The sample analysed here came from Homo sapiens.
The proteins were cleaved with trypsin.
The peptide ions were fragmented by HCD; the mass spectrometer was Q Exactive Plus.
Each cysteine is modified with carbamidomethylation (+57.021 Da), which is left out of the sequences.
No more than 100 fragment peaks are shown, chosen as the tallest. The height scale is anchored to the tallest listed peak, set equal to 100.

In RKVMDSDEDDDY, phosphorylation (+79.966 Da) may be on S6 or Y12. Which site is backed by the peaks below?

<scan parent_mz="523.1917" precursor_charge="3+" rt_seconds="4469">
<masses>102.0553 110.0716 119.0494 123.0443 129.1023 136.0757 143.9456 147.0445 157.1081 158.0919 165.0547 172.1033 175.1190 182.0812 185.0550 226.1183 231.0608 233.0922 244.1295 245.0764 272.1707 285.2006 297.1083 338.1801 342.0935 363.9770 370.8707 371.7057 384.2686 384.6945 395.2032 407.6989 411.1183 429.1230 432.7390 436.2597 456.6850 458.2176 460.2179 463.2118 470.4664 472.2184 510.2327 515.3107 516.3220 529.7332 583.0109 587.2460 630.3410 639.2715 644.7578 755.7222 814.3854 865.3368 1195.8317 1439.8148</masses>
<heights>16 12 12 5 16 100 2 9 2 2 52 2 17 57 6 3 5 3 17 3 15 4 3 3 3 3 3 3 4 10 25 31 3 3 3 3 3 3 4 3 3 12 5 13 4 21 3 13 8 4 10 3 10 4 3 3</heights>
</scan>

y1 at 182.0812, y2 at 297.1083 and b7^2+ at 456.6850 can be explained by S6 but not by Y12. Site: S6. Peptide: RKVMDS[Phospho]DEDDDY.

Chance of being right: 0.99
Peak identities: 136.0757 imm. Y, 182.0812 y1, 407.6989 b7-H3PO4^2+, 529.7332 b9-H3PO4^2+, 102.0553 imm. E, 515.3107 b4, 587.2460 b10-H3PO4^2+, 472.2184 b8-H3PO4^2+, 644.7578 b11-H3PO4^2+, 814.3854 b7-H3PO4, 630.3410 b5, 231.0608 int(DD), 285.2006 b2, 384.2686 b3, 245.0764 int(DE), 297.1083 y2, 456.6850 b7^2+